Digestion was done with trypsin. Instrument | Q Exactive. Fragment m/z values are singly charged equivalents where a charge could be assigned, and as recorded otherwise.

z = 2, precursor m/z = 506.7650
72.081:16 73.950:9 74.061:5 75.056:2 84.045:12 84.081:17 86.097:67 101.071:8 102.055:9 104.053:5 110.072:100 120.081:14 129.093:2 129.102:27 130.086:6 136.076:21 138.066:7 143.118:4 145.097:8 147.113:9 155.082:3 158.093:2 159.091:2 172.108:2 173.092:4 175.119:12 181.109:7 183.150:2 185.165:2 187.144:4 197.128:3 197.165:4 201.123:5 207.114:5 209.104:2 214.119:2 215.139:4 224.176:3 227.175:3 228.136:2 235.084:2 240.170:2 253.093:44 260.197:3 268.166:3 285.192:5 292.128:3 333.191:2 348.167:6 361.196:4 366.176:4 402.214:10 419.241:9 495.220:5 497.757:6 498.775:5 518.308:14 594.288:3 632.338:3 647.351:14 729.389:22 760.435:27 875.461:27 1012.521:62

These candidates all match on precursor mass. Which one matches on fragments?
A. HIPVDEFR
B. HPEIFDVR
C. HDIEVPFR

The answer is C. How many b and y ions match? 2 for A, 2 for B and 10 for C.

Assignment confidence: 0.99
Identified fragments: y1 (175.119), y3 (419.241), y4 (518.308), y5 (647.351), y6 (760.435), y7 (875.461), b2 (253.093), b3 (366.176), b4 (495.220), b5 (594.288), y1-NH3 (158.093), y3-NH3 (402.214), b2-H2O (235.084), b3-H2O (348.167), precursor-H2O 2+ (497.757), precursor (1012.521), int(VP) (197.128), immonium V (72.081), immonium E-H2O (84.045), immonium L/I (86.097), immonium E (102.055), immonium H (110.072), immonium F (120.081)